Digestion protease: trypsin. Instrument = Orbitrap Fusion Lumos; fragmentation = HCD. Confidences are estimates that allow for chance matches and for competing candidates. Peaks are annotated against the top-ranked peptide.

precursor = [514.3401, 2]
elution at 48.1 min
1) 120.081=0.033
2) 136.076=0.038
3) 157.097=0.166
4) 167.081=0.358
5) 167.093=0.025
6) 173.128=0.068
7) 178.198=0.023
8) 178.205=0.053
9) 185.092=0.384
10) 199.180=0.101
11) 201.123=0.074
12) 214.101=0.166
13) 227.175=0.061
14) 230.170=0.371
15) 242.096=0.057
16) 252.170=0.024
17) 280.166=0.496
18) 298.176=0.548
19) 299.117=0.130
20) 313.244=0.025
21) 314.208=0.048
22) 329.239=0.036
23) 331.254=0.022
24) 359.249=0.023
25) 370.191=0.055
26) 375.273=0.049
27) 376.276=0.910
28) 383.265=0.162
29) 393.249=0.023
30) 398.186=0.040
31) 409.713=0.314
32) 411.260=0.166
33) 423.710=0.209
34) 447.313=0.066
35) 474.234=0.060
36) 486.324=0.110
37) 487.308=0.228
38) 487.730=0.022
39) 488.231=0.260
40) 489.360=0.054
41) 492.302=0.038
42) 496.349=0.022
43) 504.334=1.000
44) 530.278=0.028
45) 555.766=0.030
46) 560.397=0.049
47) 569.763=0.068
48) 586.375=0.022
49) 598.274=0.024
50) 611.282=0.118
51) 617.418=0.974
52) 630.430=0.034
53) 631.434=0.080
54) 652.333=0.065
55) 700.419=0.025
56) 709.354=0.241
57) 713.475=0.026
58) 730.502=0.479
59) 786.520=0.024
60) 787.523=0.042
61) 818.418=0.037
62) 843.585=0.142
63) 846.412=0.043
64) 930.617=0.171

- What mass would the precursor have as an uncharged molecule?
  The neutral mass is 1026.666 Da, from (m/z − 1.00728) × 2.

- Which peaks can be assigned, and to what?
  376.276 [y1] | 489.360 [y2] | 617.418 [y3] | 201.123 [b2] | 314.208 [b3] | 411.260 [b4] | 359.249 [y1-17] | 393.249 [b4-18] | 173.128 [a2] | 383.265 [a4] | 280.166 [internal SIP-18] | 298.176 [internal SIP] | 230.170 [tag ion]

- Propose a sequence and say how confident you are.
  ISIPQIK(+229.16) [highly likely, 95%]